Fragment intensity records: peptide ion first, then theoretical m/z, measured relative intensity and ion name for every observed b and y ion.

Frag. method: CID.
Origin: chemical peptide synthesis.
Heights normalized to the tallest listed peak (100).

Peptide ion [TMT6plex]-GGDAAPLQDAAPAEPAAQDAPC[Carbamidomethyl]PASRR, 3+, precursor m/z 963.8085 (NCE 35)
373.690 1 y6^2
457.735 100 y8^2
459.240 40 b3
515.248 1 y9^2
530.277 11 b4
586.342 4 y5
601.314 36 b5
614.796 3 y11^2
698.841 70 y13^2
746.373 1 y6
763.362 3 y14^2
811.451 7 b7
843.425 3 y7
847.407 7 y16^2
882.926 3 y17^2
914.463 24 y8
939.510 4 b8
975.958 3 y19^2
1039.987 1 y20^2
1054.537 60 b9
1125.574 10 b10
1145.056 13 y22^2
1180.574 4 y23^2
1196.611 29 b11
1216.093 96 y24^2
1273.606 1 y25^2
1302.117 1 y26^2
1358.153 7 b26^2
1364.701 3 b13
1396.675 4 y13
1493.743 23 b14
1661.833 3 b16
1975.956 36 b19

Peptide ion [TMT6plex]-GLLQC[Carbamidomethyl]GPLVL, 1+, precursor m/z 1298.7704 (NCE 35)
400.276 3 b2
513.360 7 b3
641.418 17 b4
658.359 2 y6
786.418 1 y7
801.449 16 b5
858.471 17 b6
955.523 2 b7
1068.607 42 b8
1167.676 100 b9

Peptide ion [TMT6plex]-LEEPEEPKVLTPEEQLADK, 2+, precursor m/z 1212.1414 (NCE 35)
343.254 5 b1
472.297 42 b2
572.298 3 y10^2
574.320 7 y5
601.339 83 b3
640.850 4 b9^2
697.392 2 b10^2
698.392 6 b4
734.406 1 y13^2
747.916 2 b11^2
796.443 4 b12^2
798.928 21 y14^2
827.435 40 b5
860.964 4 b13^2
863.449 1 y15^2
911.975 11 y16^2
925.485 53 b14^2
929.457 8 y8
956.477 100 b6
976.497 10 y17^2
989.515 31 b15^2
1030.505 2 y9
1046.057 7 b16^2
1139.089 1 b18^2
1181.625 13 b8
1280.694 7 b9
1370.753 4 y12
1393.778 5 b10
1467.805 84 y13
1591.878 2 b12
1596.848 14 y14
1725.891 2 y15
1822.943 38 y16
1849.963 3 b14
1951.986 11 y17
1978.022 2 b15

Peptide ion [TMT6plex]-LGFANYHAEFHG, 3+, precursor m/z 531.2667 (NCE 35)
213.098 8 y2
343.254 2 b1
349.156 19 y6^2
360.167 14 y3
400.276 3 b2
430.688 15 y7^2
487.709 10 y8^2
489.209 9 y4
516.777 66 b7^2
523.228 4 y9^2
547.344 12 b3
552.295 22 b8^2
560.246 44 y5
616.817 87 b9^2
618.381 29 b4
625.273 5 y11^2
690.351 100 b10^2
697.305 29 y6
732.424 43 b5
860.369 4 y7
895.488 33 b6
974.411 1 y8

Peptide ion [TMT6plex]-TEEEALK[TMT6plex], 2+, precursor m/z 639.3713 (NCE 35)
331.218 22 b1
345.223 10 y4^2
376.276 55 y1
460.260 45 b2
474.266 100 y6^2
489.360 33 y2
560.397 87 y3
589.303 100 b3
689.440 34 y4
718.346 44 b4
789.383 44 b5
818.482 38 y5
902.467 38 b6
947.525 23 y6

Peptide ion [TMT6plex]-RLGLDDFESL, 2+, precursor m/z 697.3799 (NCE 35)
219.134 1 y2
386.271 2 b1
392.748 51 b5^2
450.261 100 b6^2
495.245 1 y4
523.795 8 b7^2
556.377 2 b3
588.317 47 b8^2
610.272 2 y5
631.833 17 b9^2
669.461 8 b4
784.488 7 b5
899.515 8 b6
1046.583 2 b7
1175.626 5 b8

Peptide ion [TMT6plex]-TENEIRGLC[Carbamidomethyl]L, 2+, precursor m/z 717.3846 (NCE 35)
292.133 10 y2
331.218 14 b1
460.260 28 b2
486.769 52 b6^2
515.280 14 b7^2
571.822 17 b8^2
574.303 17 b3
618.339 21 y5
651.837 41 b9^2
703.346 90 b4
731.423 100 y6
816.430 28 b5
860.466 7 y7
972.531 3 b6
974.509 34 y8
1103.551 17 y9
1142.637 7 b8

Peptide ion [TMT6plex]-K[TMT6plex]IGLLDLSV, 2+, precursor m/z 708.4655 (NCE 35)
435.812 8 b4^2
492.355 7 b5^2
549.868 100 b6^2
587.428 4 b1
606.410 33 b7^2
649.926 50 b8^2
659.397 13 y6
700.512 2 b2
870.618 3 b4
983.702 3 b5
1098.729 2 b6